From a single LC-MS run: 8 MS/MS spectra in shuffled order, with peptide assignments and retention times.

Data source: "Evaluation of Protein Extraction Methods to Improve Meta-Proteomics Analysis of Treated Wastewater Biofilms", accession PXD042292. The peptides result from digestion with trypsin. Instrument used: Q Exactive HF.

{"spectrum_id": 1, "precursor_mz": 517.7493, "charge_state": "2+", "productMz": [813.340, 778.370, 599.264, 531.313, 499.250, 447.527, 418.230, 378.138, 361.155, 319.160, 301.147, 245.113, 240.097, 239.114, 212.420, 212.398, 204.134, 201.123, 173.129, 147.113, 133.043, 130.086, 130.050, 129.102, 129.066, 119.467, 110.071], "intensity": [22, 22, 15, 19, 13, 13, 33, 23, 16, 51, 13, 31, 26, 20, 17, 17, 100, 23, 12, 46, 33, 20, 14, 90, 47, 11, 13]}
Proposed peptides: {"QQC(cam)SLVDGK": 0.99}
Assignments:
129.102,y1-H2O
130.086,y1-NH3
133.043,Imm-C(cam)
147.113,y1
173.129,internal SL-CO
201.123,internal SL
204.134,y2
239.114,b2-H2O
240.097,b2-NH3
301.147,y3-H2O
319.160,y3
361.155,internal C(cam)SL
418.230,y4
531.313,y5
599.264,b5-H2O
778.370,y7
Recorded at 22.0 min

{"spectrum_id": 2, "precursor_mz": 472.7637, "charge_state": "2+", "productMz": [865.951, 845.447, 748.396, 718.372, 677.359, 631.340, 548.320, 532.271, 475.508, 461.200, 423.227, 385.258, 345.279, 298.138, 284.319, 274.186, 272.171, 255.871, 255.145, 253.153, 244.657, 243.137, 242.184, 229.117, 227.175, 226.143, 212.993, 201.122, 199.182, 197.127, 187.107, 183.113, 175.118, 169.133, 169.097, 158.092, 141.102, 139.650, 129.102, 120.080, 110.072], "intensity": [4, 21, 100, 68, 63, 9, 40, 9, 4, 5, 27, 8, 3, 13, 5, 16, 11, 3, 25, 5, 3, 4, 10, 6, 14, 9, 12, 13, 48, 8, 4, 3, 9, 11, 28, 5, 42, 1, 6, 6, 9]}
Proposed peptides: {"VPAEYLPR": 0.99}
Assignments:
141.102,internal PA-CO
158.092,y1-NH3
169.097,internal PA
169.133,a2
175.118,y1
197.127,b2
255.145,y2-NH3
272.171,y2
298.138,internal PAE
385.258,y3
423.227,y7++
461.200,internal PAEY
548.320,y4
677.359,y5
748.396,y6
845.447,y7
Recorded at 36.1 min

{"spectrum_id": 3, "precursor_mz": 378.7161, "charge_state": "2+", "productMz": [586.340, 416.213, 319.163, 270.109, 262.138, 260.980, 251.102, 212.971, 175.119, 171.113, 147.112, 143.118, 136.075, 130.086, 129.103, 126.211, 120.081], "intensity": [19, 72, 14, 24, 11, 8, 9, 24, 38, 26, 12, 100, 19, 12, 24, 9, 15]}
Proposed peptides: {"AVGLPGDK": 0.99}
Assignments:
129.103,y1-H2O
130.086,y1-NH3
143.118,a2
147.112,y1
171.113,b2
262.138,y2
270.109,internal PGD
319.163,y3
416.213,y4
Recorded at 26.5 min

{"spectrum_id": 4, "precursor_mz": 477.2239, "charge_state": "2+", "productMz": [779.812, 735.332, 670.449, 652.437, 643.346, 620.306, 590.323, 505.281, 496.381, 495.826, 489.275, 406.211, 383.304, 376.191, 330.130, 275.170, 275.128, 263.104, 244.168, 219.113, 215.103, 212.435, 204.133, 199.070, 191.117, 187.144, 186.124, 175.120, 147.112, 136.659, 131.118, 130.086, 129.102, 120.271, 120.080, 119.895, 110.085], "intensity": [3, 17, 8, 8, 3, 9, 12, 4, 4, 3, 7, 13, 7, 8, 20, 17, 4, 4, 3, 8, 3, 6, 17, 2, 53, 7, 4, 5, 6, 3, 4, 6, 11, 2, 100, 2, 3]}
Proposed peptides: {"AFDDVMAGK": 0.99}
Assignments:
120.080,Imm-F
129.102,y1-H2O
130.086,y1-NH3
147.112,y1
186.124,y2-H2O
191.117,a2
204.133,y2
215.103,internal DV
219.113,b2
263.104,internal FD
275.170,y3
330.130,internal DDV
406.211,y4
505.281,y5
620.306,y6
735.332,y7
Recorded at 37.6 min

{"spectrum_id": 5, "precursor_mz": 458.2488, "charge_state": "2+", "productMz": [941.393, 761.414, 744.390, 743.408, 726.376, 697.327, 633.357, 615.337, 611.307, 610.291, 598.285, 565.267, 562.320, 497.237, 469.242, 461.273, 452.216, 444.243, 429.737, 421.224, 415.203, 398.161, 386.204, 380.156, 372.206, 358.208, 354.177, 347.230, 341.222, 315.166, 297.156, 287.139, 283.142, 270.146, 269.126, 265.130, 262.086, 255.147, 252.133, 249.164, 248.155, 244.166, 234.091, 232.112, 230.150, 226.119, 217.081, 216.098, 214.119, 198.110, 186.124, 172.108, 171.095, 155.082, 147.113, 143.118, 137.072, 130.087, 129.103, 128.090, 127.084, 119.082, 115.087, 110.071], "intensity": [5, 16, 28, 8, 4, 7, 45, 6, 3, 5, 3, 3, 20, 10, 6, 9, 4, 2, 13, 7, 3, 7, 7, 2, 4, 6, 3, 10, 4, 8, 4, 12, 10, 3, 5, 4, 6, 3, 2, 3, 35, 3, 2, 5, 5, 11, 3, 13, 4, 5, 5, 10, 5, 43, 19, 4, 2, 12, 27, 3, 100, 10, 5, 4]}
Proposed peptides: {"GPQATNVTK": 0.99}
Assignments:
129.103,y1-H2O
130.087,y1-NH3
137.072,b2-H2O
147.113,y1
155.082,b2
186.124,internal NV-CO
214.119,internal NV
216.098,internal TN
226.119,internal PQ
230.150,y2-H2O
255.147,a3
265.130,b3-H2O
283.142,b3
297.156,internal PQA
315.166,internal TNV
347.230,y3
354.177,b4
372.206,y7-H2O++
386.204,internal ATNV
421.224,y8-NH3++
429.737,y8++
444.243,y4-NH3
461.273,y4
562.320,y5
633.357,y6
743.408,y7-H2O
744.390,y7-NH3
761.414,y7
Recorded at 15.4 min

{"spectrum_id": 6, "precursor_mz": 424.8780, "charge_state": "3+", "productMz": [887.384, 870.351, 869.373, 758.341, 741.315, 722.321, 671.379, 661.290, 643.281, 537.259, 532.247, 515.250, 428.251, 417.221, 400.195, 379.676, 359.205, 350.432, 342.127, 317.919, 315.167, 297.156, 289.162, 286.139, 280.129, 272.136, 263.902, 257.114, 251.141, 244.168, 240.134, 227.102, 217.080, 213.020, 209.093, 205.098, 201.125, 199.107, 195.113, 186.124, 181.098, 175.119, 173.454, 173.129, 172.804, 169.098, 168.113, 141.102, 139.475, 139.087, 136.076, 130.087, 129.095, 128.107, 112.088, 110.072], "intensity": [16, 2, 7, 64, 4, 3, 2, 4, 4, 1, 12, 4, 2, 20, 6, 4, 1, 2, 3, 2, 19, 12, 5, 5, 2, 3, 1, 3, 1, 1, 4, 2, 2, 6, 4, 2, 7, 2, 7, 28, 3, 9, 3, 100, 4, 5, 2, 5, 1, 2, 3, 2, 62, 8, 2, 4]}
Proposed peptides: {"SLGKEPEDQNR": 0.99}
Assignments:
112.088,Imm-R-NH3
173.129,a2
175.119,y1
186.124,internal GK
199.107,internal EP-CO
201.125,b2
209.093,internal EP-H2O
227.102,internal EP
240.134,b3-H2O
272.136,y2-NH3
289.162,y2
297.156,internal GKE-H2O
315.167,internal GKE
342.127,internal PED
379.676,y6++
400.195,y3-NH3
417.221,y3
428.251,internal LGKE
532.247,y4
643.281,y5-H2O
661.290,y5
741.315,y6-NH3
758.341,y6
869.373,y7-H2O
870.351,y7-NH3
887.384,y7
Recorded at 15.4 min

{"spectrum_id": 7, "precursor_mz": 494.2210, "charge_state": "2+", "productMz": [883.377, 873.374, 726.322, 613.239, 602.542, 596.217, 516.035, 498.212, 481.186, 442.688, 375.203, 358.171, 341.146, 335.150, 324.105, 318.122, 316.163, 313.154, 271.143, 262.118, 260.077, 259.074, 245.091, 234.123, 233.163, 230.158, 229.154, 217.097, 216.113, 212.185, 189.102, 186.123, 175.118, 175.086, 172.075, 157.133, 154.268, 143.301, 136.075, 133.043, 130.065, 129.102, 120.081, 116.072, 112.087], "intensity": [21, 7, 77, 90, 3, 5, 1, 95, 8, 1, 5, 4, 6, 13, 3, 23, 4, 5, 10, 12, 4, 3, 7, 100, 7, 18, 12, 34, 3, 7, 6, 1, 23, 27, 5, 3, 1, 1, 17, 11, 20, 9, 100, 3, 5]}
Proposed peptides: {"NFLDYC(cam)R": 0.99}
Assignments:
112.087,Imm-R-NH3
120.081,Imm-F
133.043,Imm-C(cam)
136.075,Imm-Y
175.118,y1
234.123,a2
245.091,b2-NH3
262.118,b2
318.122,y2-NH3
335.150,y2
375.203,b3
481.186,y3-NH3
498.212,y3
596.217,y4-NH3
613.239,y4
726.322,y5
Recorded at 42.6 min

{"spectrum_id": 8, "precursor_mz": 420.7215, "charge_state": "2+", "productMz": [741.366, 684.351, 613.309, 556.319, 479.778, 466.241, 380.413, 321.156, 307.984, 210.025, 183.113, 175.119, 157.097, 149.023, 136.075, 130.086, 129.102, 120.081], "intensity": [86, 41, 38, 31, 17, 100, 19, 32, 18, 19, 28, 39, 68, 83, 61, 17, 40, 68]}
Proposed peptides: {"VGAFGAYR": 0.99}
Assignments:
120.081,Imm-F
129.102,a2
136.075,Imm-Y
157.097,b2
175.119,y1
321.156,y2-NH3
466.241,y4
613.309,y5
684.351,y6
741.366,y7
Recorded at 33.4 min